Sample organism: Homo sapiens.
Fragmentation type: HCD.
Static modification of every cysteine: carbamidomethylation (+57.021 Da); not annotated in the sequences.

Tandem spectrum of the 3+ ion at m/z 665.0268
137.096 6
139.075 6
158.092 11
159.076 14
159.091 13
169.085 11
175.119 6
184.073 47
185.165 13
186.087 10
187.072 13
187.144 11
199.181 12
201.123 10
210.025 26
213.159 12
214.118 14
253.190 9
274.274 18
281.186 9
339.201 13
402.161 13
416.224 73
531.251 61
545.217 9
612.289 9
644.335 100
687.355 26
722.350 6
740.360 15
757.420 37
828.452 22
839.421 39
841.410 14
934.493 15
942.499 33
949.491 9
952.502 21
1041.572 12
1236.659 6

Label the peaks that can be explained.
y_1-NH3 at 158.09, b_2 at 159.08, y_1 at 175.12, VL-CO internal at 185.17, NA internal at 186.09, GE internal at 187.07, VL internal at 213.16, VN internal at 214.12, PLQ internal at 339.20, b_4 at 402.16, y_4 at 416.22, y_5 at 531.25, y_6 at 644.34, b_7-H2O at 722.35, b_7 at 740.36, y_7 at 757.42, y_8 at 828.45, b_8 at 839.42, b_9-H2O at 934.49, y_9 at 942.50, b_9 at 952.50, y_10 at 1041.57, b_12 at 1236.66

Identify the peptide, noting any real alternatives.
TGENPLQVLVNAIIN(deam)SGPR
Conf.: very high, 99%
Alternative assignments: none in contention

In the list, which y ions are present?
y1, y4, y5, y6, y7, y8, y9 and y10.

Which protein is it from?
Small ribosomal subunit protein uS7 (RPS5, P46782), residues 104 to 122.

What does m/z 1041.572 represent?
The peak at m/z 1041.572 belongs to y_10, i.e. the last 10 residues (VNAIINSGPR), charge 1+.